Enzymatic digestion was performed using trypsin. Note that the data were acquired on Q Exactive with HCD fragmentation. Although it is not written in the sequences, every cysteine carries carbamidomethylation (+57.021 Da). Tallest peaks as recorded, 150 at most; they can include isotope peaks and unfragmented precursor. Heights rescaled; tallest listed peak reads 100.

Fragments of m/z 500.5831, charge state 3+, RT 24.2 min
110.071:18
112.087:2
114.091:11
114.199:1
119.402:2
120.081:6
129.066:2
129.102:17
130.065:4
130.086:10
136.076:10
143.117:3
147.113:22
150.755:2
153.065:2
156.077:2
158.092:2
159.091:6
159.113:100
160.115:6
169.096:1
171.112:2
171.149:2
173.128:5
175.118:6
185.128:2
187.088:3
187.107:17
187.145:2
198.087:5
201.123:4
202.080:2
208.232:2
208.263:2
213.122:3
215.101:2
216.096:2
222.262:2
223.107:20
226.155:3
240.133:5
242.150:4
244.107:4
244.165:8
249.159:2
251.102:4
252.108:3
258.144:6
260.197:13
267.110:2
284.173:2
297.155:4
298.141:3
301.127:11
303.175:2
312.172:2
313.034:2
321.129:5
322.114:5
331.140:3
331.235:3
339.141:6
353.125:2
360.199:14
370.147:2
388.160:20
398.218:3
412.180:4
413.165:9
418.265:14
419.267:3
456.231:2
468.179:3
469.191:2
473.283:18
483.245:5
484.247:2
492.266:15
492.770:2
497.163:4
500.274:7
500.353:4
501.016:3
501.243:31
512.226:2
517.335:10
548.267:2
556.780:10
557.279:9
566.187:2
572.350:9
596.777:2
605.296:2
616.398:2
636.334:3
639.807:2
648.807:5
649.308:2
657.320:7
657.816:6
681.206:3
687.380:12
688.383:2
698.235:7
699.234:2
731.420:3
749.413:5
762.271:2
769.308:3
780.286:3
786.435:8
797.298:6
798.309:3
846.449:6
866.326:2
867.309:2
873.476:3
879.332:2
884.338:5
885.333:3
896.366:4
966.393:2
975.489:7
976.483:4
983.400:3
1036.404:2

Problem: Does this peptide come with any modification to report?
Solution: No.

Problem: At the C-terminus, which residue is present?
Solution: Residue: lysine (K).

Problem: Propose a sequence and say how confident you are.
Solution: SVSNHEDDVVSALK, near certain, 99%

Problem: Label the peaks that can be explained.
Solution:
immonium H 110.071
y1-18 129.102
y1-17 130.086
y1 147.113
a2 159.113
a2 isotope 160.115
b2-18 169.096
AL internal 185.128
b2 187.107
y4-17(2+) 201.123
SN internal 202.080
DV internal 215.101
VSA-18 internal 240.133
NH internal 252.108
VSA internal 258.144
y2 260.197
HE internal 267.110
SNH-18 internal 321.129
y3 331.235
SNH internal 339.141
y4 418.265
y4 isotope 419.267
SNHE internal 468.179
HEDD internal 497.163
y5 517.335
y10-17(2+) 548.267
y10(2+) 556.780
y10(2+) isotope 557.279
y11-17(2+) 605.296
y6 616.398
y12-17(2+) 648.807
y12-17(2+) isotope 649.308
y12(2+) 657.320
y12(2+) isotope 657.816
y7 731.420
b7 769.308
y8 846.449
b8-18 866.326
b8-17 867.309
b8 884.338
b8 isotope 885.333
b9-17 966.393
y9 975.489
b9 983.400

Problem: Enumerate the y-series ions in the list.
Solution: y1, y2, y3, y4, y5, y6, y7, y8, y9, y10 and y12.

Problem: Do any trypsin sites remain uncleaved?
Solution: No.